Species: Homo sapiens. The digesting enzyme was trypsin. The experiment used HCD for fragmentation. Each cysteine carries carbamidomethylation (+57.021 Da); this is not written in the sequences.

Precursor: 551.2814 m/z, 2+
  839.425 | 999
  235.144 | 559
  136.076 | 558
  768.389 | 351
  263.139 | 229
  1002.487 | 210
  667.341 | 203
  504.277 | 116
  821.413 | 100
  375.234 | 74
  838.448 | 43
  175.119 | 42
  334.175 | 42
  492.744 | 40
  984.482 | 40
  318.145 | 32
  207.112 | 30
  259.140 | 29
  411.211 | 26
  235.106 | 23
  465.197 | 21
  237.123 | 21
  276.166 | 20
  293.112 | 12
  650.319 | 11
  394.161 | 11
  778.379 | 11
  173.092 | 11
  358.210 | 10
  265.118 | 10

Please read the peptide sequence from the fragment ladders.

With a charge of 2+, the precursor at m/z 551.2814 amounts to 1100.548 Da as a neutral molecule.

y ladder, starting at 19.018 for water plus a proton, read from the C-terminus:
y1 175.119: +156.101 = R
y2 276.166: +101.047 = T
y3 375.234: +99.068 = V
y4 504.277: +129.043 = perhaps E
y5 667.341: +163.064 = Y
y6 768.389: +101.048 = T
y7 839.425: +71.036 = A
y8 1002.487: +163.062 = Y
Step from the final y ion to the whole peptide (MH+): 99.07 = V

Starting from a proton (1.007), the b series reads from the N-terminus:
b2 263.139: +262.132 = a gap consistent with V + Y
b3 334.175: +71.036 = A

Sequence with mass gaps: VYATY[129.043 Da]VTR.

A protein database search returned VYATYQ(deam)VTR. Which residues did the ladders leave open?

129.043: Q(deam), 129.043 by calculation
Total: 1100.550 Da calculated, 1100.548 Da from the precursor.

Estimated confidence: 0.99
Assignments: 136.08 -> imm Y, 173.09 -> int AT, 175.12 -> y1, 207.11 -> int YA-CO, 235.11 -> int YA, 235.14 -> a2, 237.12 -> int TY-CO, 259.14 -> y2-NH3, 263.14 -> b2, 265.12 -> int TY, 276.17 -> y2, 293.11 -> int YQ(deam), 334.18 -> b3, 358.21 -> y3-NH3, 375.23 -> y3, 394.16 -> int TYQ(deam), 411.21 -> y7-H2O(2+), 465.20 -> int ATYQ(deam), 492.74 -> y8-H2O(2+), 504.28 -> y4, 650.32 -> y5-NH3, 667.34 -> y5, 768.39 -> y6, 821.41 -> y7-H2O, 839.43 -> y7, 984.48 -> y8-H2O, 1002.49 -> y8